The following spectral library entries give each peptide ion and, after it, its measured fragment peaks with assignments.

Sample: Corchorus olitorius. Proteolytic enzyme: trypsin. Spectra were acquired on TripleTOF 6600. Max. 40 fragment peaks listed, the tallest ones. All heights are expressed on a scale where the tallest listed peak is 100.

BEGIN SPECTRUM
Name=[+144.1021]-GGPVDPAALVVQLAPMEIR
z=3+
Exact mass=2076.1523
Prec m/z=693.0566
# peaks
141.097[4.0%], 153.099[4.0%], 175.119[12.0%] "y1", 196.136[6.0%], 200.081[4.0%], 201.100[4.0%], 213.159[6.0%] "int. LV", 214.170[4.1%], 215.143[4.0%], 241.067[4.0%]
243.158[4.0%], 288.201[8.0%] "y2", 358.134[8.0%], 374.235[8.0%], 382.199[6.0%], 388.281[10.0%], 427.273[8.0%], 429.177[4.0%] "int. APME", 568.269[6.0%], 569.304[8.0%]
570.297[100.0%] "b5", 645.332[25.9%] "y5", 667.335[8.0%], 705.351[6.1%], 716.374[18.2%] "y6", 738.351[4.1%], 738.407[15.8%], 809.423[36.2%] "b8", 810.448[6.0%], 820.357[4.0%]
829.462[16.1%] "y7", 835.425[4.0%], 893.466[4.0%], 922.503[10.0%] "b9", 923.523[10.0%], 936.435[4.0%], 957.519[14.1%] "y8", 1021.586[6.0%] "b10", 1056.605[10.0%] "y9", 1057.592[4.0%]
END SPECTRUM
Probability correct: 99%

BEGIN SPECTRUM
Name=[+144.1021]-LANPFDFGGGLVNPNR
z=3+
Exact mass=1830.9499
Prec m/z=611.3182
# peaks
120.077[50.2%], 136.075[33.4%], 145.107[22.2%] "intact tag", 160.095[11.1%], 221.087[16.7%], 248.152[11.1%], 266.994[11.1%], 355.064[16.7%], 355.101[11.1%], 386.219[22.2%] "y3"
392.155[11.1%], 398.249[11.1%], 436.153[11.1%], 441.141[11.1%], 442.207[16.7%], 443.280[100.0%] "b3", 449.569[11.1%], 500.255[11.1%] "y4", 501.258[11.1%], 569.262[11.1%]
578.762[11.1%], 578.814[11.1%], 599.318[50.6%] "y5", 599.360[22.2%], 620.383[11.1%], 637.219[11.1%], 669.826[11.1%], 669.872[11.1%], 687.406[33.3%] "b5", 698.292[16.7%]
705.788[11.1%], 713.406[11.1%], 769.426[11.1%] "y7", 785.350[11.1%], 802.419[22.2%] "b6", 803.451[11.1%], 826.442[16.7%] "y8", 883.435[14.6%], 883.485[53.8%] "y9", 903.529[11.1%]
END SPECTRUM
Probability correct: 90%

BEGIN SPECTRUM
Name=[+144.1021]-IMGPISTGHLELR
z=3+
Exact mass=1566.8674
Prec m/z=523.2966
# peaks
110.070[46.3%] "imm. H", 120.090[21.8%], 127.085[13.6%], 145.109[35.3%] "intact tag", 155.086[10.9%], 175.118[29.7%] "y1", 178.060[13.6%], 183.147[10.9%], 195.086[10.9%], 200.137[10.9%]
227.096[15.5%], 230.197[10.9%] "a1", 240.159[10.9%], 244.215[10.9%], 258.196[13.6%] "b1", 288.203[23.4%] "y2", 291.219[19.1%], 298.178[10.9%] "int. PIS", 301.193[21.8%], 308.172[16.3%] "int. GHL"
400.284[49.2%], 404.303[19.1%], 405.301[10.9%], 437.218[21.9%] "int. GHLE", 437.254[19.3%], 445.265[10.9%], 446.257[100.0%] "b3", 513.363[32.7%], 517.382[24.1%], 530.333[48.4%] "y4"
534.713[8.2%], 625.287[9.1%], 628.396[11.3%], 656.409[11.0%], 667.384[10.9%] "y5", 724.420[40.3%] "y6", 745.491[8.2%], 775.533[8.2%], 912.494[49.4%] "y8", 913.552[11.0%]
END SPECTRUM
Probability correct: 99%

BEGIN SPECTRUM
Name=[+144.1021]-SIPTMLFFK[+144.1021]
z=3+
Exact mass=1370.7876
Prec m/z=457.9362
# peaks
104.052[4.1%] "imm. M", 120.079[100.0%] "imm. F", 145.110[2.0%] "intact tag", 232.138[35.7%] "b1", 291.214[52.8%] "y1", 317.226[2.5%] "a2", 345.227[53.9%] "b2", 438.286[79.0%] "y2", 439.282[2.9%], 525.311[45.1%] "b4-18"
543.323[26.2%] "b4", 585.356[28.0%] "y3", 674.370[1.4%] "b5"
END SPECTRUM
Probability correct: 99%